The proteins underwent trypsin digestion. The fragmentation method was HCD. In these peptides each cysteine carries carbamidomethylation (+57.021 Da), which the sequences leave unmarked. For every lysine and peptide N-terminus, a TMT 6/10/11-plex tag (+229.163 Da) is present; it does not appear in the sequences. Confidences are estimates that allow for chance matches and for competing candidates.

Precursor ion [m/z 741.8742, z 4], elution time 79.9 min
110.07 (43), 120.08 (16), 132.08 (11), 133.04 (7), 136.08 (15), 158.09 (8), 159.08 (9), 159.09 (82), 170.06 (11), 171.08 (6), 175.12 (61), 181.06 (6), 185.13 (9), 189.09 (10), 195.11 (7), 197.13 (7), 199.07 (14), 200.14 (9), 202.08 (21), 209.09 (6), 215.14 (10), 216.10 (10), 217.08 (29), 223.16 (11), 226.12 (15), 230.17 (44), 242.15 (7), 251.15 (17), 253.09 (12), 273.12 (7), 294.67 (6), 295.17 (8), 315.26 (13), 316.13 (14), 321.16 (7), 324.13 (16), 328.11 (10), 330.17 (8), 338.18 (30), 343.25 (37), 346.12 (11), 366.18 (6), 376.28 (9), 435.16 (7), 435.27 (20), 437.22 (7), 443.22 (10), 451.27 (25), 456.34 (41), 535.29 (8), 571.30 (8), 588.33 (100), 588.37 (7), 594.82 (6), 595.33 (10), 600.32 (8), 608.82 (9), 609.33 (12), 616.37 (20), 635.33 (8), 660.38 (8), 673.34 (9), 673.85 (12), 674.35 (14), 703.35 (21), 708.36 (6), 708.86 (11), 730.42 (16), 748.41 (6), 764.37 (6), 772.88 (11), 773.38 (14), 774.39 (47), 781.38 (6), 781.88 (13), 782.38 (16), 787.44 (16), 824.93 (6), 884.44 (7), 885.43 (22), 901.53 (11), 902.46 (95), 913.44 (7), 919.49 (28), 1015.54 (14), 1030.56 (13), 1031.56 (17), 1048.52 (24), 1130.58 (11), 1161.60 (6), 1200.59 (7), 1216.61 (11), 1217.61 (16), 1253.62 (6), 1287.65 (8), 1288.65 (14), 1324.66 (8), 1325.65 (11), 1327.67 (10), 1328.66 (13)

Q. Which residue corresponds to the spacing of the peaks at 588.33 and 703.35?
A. The distance between the peaks is 115.02, which fits the residue mass of aspartate (D), 115.03.

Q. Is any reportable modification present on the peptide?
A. No, there is none to report.

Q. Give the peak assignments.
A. 110.07 imm H | 133.04 imm C(cam) | 136.08 imm Y | 158.09 y1-NH3+ | 159.09 imm W | 175.12 y1+ | 230.17 whole tag | 273.12 internal ASN | 294.67 y4++ | 321.16 y2-NH3+ | 324.13 internal ADH | 328.11 internal ESE-H2O | 330.17 internal SEI | 338.18 y2+ | 346.12 internal ESE | 366.18 internal DHL | 437.22 internal ADHL | 443.22 y7-NH3++ | 451.27 y3+ | 571.30 y4-NH3+ | 588.33 y4+ | 635.33 y11-H2O++ | 703.35 y5+ | 774.39 y6+ | 884.44 y7-H2O+ | 885.43 y7-NH3+ | 1015.54 y8+ | 1216.61 y10+ | 1217.61 y10+ iso1 | 1287.65 y11+

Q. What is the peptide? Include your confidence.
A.
#1 CNGDKWESEIASNLQADHLYR | very high

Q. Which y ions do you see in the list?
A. y1, y2, y3, y4, y5, y6, y8, y10 and y11.

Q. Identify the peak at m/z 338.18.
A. The signal at m/z 338.18 corresponds to y2+, namely the last 2 residues (YR), charge 1+.